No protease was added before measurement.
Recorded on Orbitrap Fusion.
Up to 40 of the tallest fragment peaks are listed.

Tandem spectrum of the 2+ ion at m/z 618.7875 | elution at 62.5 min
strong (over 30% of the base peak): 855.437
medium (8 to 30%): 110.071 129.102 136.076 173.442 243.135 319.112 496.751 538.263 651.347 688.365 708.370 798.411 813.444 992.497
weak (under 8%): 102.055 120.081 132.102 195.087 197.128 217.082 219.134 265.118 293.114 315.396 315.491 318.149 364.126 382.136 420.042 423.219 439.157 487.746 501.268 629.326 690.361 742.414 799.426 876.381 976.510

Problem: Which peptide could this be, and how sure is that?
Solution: DEHGFISREF, 0.99

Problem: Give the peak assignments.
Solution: 102.055 Imm-E | 110.071 Imm-H | 120.081 Imm-F | 195.087 internal HG | 217.082 a2 | 364.126 b3-H2O | 382.136 b3 | 439.157 b4 | 487.746 y8-H2O^2+ | 496.751 y8^2+ | 538.263 y4 | 651.347 y5 | 798.411 y6 | 855.437 y7 | 992.497 y8

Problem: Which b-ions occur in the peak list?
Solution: b3 and b4.